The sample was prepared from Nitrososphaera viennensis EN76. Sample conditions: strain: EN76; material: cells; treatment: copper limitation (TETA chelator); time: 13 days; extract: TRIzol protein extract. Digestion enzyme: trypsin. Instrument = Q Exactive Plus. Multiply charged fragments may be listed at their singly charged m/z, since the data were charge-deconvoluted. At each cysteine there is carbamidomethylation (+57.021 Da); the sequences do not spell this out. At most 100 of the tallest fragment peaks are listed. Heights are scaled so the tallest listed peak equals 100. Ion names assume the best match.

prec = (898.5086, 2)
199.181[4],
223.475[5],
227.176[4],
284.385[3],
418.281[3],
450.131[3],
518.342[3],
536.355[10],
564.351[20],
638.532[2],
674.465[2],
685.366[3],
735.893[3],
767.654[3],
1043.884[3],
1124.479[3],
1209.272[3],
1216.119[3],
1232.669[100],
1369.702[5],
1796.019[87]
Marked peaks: 1232.669 y11, 685.366 y12 2+ +H, 735.893 y13 2+ +T, 227.176 b2 +LL, 564.351 b5 +VTH, 199.181 a2, 536.355 a5, 1796.019 parent
Top hit: LLVTHPKVEVSMVTSR [fairly high]
PTMs: none
Chemical formula: C79H138N22O23S
Mass error: +0.0 ppm
Share of listed intensity explained: 85%
Protein match: Putative [LysW]-L-2-aminoadipate/[LysW]-L-glutamate phosphate reductase (argC, A0A060HRX8)
Order taken from the database: P6-R16